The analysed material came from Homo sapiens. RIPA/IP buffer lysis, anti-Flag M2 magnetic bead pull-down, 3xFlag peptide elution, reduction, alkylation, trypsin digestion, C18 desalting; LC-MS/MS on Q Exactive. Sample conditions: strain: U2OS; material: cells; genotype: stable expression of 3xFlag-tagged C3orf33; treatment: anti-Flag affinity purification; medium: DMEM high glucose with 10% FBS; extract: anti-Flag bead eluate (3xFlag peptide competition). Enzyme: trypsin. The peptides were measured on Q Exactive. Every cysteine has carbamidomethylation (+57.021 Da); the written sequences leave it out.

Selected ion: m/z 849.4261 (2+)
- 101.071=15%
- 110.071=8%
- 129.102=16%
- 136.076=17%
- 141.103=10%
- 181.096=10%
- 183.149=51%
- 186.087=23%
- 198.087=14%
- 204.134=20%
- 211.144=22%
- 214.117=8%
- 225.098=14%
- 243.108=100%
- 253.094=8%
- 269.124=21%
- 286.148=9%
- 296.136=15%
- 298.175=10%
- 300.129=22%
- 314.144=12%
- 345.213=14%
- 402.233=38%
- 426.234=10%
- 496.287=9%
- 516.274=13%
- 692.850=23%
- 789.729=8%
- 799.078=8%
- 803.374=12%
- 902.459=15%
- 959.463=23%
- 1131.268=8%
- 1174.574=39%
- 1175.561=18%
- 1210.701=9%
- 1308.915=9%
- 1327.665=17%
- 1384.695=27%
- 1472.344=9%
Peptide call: unknown
Measured neutral mass: 1696.838 Da